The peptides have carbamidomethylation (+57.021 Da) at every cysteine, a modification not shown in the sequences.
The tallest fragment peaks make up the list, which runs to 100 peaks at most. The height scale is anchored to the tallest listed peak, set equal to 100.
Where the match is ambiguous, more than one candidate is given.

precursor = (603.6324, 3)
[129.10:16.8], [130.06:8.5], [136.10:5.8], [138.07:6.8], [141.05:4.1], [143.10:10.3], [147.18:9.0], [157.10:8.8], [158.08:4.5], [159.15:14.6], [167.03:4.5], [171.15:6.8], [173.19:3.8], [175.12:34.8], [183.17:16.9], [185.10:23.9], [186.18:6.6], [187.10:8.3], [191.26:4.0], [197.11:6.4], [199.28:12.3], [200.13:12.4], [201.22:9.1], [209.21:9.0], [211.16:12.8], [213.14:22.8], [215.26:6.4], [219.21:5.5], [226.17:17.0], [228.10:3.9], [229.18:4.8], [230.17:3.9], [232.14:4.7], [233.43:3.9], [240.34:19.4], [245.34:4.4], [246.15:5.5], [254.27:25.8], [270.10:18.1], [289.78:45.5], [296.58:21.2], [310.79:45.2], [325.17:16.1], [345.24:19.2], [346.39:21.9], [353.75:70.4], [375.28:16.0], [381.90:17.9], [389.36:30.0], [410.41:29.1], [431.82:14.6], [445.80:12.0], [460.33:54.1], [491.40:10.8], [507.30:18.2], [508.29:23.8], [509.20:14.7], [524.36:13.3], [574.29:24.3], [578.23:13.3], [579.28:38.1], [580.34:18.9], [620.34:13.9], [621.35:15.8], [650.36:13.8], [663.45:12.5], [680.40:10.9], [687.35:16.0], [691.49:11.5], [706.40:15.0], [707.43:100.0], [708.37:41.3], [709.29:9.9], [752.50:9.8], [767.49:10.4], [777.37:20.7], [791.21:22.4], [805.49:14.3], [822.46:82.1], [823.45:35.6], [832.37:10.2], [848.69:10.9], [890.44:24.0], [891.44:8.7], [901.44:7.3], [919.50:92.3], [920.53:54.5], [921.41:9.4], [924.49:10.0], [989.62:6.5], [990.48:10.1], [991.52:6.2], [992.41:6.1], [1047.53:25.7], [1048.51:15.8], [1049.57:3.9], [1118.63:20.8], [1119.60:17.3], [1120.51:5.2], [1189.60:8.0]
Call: LPQGSHAAGAPDGAAWFR
Estimated confidence: high
Next best: -
Modifications: none; Matched intensity: 52%; Order taken from the database: Q3-H6, W16-F17
Matched peaks:
- y1 +R, 175.12
- y3 +WF, 508.29
- y4 +A, 579.28
- y5 +A, 650.36
- y6 +G, 707.43
- y7 +D, 822.46
- y8 +P, 919.50
- y8(2+), 460.33
- y9 +A, 990.48
- y10 +G, 1047.53
- y10(2+), 524.36
- y11 +A, 1118.63
- y12 +A, 1189.60
- y17(2+), 848.69
- b2 +LP, 211.16
- b6, 620.34
- b6(2+), 310.79
- b7 +A, 691.49
- b7(2+), 346.39
- b8(2+) +A, 381.90
- b9(2+) +G, 410.41
- b10 +A, 890.44
- b10(2+), 445.80
- y1-H2O, 157.10
- y8-H2O, 901.44
- a2, 183.17
- immonium W, 159.15
- y6+i, 708.37
- y7+i, 823.45
- b10+i, 891.44
- y8+i, 920.53
- y9+i, 991.52
- y10+i, 1048.51
- y11+i, 1119.60

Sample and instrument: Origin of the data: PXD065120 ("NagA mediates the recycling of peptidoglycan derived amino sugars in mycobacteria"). The specimen is from Mycolicibacterium smegmatis. Conditions of this sample: material: whole cells; medium: Middlebrook 7H9; time: mid-exponential phase (OD600 0.8); genotype: wild type. Cleavage enzyme: trypsin. Recorded on Orbitrap Fusion. Fragment masses are of low resolution, good to about 0.5 m/z.